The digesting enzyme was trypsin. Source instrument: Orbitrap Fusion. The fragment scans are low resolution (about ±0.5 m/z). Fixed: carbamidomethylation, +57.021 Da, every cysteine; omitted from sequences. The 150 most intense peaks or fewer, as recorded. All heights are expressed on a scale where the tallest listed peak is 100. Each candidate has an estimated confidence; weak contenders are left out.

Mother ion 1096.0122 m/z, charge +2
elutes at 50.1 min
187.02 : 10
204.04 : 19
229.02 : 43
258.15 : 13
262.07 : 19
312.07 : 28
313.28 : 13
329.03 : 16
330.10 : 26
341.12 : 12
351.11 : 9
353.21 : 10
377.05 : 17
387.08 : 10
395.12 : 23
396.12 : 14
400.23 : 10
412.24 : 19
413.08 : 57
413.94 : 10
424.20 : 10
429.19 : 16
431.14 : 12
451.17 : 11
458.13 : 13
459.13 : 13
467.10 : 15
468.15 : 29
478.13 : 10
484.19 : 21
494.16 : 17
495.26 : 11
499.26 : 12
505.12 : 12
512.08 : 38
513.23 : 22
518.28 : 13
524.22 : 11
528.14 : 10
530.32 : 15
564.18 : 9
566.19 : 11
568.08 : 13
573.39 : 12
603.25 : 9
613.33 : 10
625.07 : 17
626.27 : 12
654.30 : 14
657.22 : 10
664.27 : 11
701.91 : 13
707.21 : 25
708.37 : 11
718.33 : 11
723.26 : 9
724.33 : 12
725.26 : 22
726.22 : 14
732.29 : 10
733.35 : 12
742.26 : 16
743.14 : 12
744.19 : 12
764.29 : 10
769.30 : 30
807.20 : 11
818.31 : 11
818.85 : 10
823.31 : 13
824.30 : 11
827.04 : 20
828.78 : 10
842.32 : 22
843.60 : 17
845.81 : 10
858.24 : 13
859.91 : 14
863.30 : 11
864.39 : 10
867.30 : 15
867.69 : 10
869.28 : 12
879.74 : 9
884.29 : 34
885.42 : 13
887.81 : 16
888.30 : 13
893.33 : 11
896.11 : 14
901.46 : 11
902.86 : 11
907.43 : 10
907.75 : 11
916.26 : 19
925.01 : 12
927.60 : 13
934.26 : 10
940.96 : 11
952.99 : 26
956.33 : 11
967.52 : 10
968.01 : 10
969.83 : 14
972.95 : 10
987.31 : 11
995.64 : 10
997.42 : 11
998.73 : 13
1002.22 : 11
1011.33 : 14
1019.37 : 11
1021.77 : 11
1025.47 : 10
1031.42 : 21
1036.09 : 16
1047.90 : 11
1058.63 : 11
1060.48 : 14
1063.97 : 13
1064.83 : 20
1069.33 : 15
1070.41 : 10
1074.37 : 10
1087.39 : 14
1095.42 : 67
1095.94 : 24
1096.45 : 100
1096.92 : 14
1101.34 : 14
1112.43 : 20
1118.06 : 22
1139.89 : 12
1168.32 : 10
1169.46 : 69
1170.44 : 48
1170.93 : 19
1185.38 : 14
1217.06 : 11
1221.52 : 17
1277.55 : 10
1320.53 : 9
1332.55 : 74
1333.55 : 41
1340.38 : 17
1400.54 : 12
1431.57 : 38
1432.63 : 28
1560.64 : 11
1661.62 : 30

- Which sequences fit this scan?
  NNTTVTEVYGDIDSGTFTEK
Estimated confidence: 99%

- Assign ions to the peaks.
  229.02: b2
312.07: b3-H2O
330.10: b3
377.05: y3
413.08: b4-H2O
413.94: b4-H2O isotope
431.14: b4
524.22: y4
530.32: b5
603.25: a6
664.27: y6-H2O
732.29: a7
742.26: b7-H2O
769.30: y7
842.32: b8-NH3
867.30: y8-NH3
884.29: y8
885.42: y8 isotope
997.42: y9
1112.43: y10
1169.46: y11
1170.44: y11 isotope
1332.55: y12
1333.55: y12 isotope
1431.57: y13
1432.63: y13 isotope
1560.64: y14
1661.62: y15